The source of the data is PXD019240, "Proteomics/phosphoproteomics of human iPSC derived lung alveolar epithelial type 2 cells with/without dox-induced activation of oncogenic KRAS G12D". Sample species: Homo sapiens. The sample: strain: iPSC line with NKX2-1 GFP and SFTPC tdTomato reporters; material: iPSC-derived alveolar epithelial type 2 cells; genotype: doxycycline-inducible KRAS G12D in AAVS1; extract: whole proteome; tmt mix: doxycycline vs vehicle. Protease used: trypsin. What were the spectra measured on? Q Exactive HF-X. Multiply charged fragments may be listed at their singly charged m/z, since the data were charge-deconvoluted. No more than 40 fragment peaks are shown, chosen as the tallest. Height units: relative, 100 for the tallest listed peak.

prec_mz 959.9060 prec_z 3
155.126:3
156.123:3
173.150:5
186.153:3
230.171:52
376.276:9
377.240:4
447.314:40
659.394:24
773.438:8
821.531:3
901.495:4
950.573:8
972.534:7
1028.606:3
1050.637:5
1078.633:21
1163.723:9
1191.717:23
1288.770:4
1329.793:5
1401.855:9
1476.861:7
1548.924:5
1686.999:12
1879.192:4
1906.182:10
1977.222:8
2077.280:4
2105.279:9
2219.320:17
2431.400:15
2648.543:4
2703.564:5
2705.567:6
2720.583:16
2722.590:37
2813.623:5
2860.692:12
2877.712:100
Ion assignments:
230.171	intact tag
376.276	y1
377.240	b1
447.314	y2
659.394	y4
773.438	y5
821.531	b3
901.495	y6
950.573	b4
972.534	y7
1050.637	a5
1078.633	b5
1163.723	a6
1191.717	b6
1288.770	b7
1329.793	y8
1401.855	b8
1476.861	y9
1548.924	b9
1686.999	y11
1906.182	b10
1977.222	b11
2077.280	a12
2105.279	b12
2219.320	b13
2431.400	b15
2877.712	precursor
Matches:
* (tmt)-FSK(tmt)EQLPIFK(tmt)AQNPDAK(tmt), probability 99%
Modifications: a TMT 6/10/11-plex tag on the N-terminus, a TMT 6/10/11-plex tag on K3, a TMT 6/10/11-plex tag on K10 and a TMT 6/10/11-plex tag on K17
Mass error: +0.9 ppm
Share of listed intensity explained: 80%
Backbone bonds with an ion: 14 of 16
Source protein: Transcription factor A, mitochondrial (TFAM, Q00059)
Species: Homo sapiens
Neutral mass: 2876.696 Da